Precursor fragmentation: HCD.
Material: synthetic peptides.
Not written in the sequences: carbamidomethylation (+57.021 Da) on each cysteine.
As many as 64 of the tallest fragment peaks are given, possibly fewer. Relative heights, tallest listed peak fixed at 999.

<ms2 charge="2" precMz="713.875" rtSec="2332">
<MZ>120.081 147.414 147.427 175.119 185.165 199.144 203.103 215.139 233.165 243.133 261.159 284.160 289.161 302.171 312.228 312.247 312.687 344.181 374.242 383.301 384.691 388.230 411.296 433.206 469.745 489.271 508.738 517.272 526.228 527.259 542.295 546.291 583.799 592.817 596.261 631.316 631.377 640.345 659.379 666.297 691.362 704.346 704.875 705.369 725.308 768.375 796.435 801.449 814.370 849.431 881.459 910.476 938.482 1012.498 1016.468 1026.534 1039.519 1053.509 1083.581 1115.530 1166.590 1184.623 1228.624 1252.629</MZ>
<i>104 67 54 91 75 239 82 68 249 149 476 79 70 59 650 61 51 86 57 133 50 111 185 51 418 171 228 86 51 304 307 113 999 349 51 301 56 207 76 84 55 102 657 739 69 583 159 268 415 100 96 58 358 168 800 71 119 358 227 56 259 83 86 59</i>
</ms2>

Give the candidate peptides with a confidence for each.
{"FLLDGLHNEVNR": "very strong"}

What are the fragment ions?
583.799 y10(2+), 704.875 prec-H2O(2+), 768.375 y6, 261.159 b2, 469.745 y8(2+), 1053.509 y9, 938.482 y8, 527.259 y9(2+), 631.316 y5, 1166.590 y10, 233.165 a2, 640.345 y11(2+), 489.271 b4, 796.435 b7, 1039.519 b9, 546.291 b5, 388.230 y3, 120.081 Imm-F, 881.459 y7, 175.119 y1, 517.272 y4, 659.379 b6, 289.161 y2, 1252.629 b11, 910.476 b8, 374.242 b3, 631.377 a6, 384.691 y6(2+)

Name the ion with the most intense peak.
That's y10(2+) at m/z 583.799, in other words the last 10 residues (LDGLHNEVNR), charge 2+.